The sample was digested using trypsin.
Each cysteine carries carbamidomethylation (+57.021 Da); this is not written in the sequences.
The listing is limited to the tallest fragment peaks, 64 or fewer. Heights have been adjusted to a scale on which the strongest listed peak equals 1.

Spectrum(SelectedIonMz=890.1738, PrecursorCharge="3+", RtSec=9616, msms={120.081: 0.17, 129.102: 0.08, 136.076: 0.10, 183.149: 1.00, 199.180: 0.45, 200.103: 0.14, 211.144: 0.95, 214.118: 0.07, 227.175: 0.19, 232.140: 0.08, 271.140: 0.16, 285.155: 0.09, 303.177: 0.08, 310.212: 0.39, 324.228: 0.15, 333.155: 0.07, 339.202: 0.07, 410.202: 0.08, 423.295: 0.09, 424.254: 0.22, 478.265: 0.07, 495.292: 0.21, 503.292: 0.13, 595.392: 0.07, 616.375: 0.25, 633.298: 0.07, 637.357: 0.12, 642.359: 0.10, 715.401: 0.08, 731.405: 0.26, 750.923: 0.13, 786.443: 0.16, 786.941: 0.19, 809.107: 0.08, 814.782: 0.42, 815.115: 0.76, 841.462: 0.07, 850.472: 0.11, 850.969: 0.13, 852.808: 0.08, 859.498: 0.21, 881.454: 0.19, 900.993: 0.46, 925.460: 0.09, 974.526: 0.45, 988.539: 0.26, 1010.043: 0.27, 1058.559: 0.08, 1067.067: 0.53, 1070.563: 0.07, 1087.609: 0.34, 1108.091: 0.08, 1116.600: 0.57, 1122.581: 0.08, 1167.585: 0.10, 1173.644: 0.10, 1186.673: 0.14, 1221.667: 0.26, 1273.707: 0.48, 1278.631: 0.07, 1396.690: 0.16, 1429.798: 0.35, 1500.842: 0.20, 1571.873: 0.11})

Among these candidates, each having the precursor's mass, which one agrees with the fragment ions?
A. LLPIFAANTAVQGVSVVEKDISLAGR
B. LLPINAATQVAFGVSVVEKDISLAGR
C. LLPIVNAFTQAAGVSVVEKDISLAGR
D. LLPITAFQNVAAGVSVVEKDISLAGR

C, that is, LLPIVNAFTQAAGVSVVEKDISLAGR. Matching the b and y ions to the spectrum gives 17 for A, 17 for B, 26 for C and 21 for D.

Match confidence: very strong, 99%
Annotation:
* 120.081 = immonium F
* 183.149 = internal LP-CO
* 199.180 = a2
* 200.103 = internal QA
* 211.144 = internal LP
* 214.118 = internal VN
* 227.175 = b2
* 232.140 = y2
* 271.140 = internal QAA
* 285.155 = internal VNA
* 303.177 = y3
* 310.212 = internal PIV
* 324.228 = b3
* 333.155 = internal NAF
* 423.295 = internal LPIV
* 424.254 = internal PIVN
* 495.292 = internal PIVNA
* 503.292 = y5
* 616.375 = y6
* 637.357 = y12²⁺
* 642.359 = internal PIVNAF
* 715.401 = y14²⁺
* 731.405 = y7
* 750.923 = y15²⁺
* 786.443 = y16²⁺
* 786.941 = y16²⁺ M+1
* 814.782 = y24³⁺
* 815.115 = y24³⁺ M+1
* 841.462 = y17-H2O²⁺
* 850.472 = y17²⁺
* 850.969 = y17²⁺ M+1
* 859.498 = y8
* 900.993 = y18²⁺
* 974.526 = y19²⁺
* 988.539 = y9
* 1010.043 = y20²⁺
* 1058.559 = y21-NH3²⁺
* 1067.067 = y21²⁺
* 1087.609 = y10
* 1108.091 = y22-NH3²⁺
* 1116.600 = y22²⁺
* 1186.673 = y11
* 1221.667 = y24²⁺
* 1273.707 = y12
* 1429.798 = y14
* 1500.842 = y15
* 1571.873 = y16